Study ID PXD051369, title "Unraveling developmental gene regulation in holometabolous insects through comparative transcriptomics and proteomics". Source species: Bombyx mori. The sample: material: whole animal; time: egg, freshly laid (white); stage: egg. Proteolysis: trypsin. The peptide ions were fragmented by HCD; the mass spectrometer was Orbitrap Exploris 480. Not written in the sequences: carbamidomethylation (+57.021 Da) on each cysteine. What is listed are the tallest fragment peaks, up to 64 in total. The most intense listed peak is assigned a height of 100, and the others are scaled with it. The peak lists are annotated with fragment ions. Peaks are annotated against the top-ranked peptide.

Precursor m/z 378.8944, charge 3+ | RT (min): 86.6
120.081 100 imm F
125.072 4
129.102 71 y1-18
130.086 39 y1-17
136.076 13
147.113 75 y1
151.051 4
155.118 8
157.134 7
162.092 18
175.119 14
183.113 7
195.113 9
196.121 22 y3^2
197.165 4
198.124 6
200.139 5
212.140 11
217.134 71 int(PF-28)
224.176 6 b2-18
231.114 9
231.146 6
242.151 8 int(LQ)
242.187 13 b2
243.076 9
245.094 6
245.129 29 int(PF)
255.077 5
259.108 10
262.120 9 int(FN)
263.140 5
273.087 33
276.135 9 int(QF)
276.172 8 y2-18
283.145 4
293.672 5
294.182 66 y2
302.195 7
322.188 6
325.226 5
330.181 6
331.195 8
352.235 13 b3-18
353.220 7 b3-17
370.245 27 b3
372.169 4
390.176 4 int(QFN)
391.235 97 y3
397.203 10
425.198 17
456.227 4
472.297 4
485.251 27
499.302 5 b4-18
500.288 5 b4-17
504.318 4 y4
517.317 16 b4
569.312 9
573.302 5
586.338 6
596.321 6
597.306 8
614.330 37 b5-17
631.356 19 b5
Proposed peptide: KLQFNIPFK
Assignment confidence: almost certain, 99%
Modifications: none
Molecular formula: C56H87N13O12
Calculated mass: 1133.6597 Da
Error: +1.5 ppm
Matched intensity: 70%
Cleavages seen: 7 of 8
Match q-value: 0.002
Observed mass: 1133.661 Da
Cleavage: one end was not made by the enzyme
Order taken from the database: K1-L2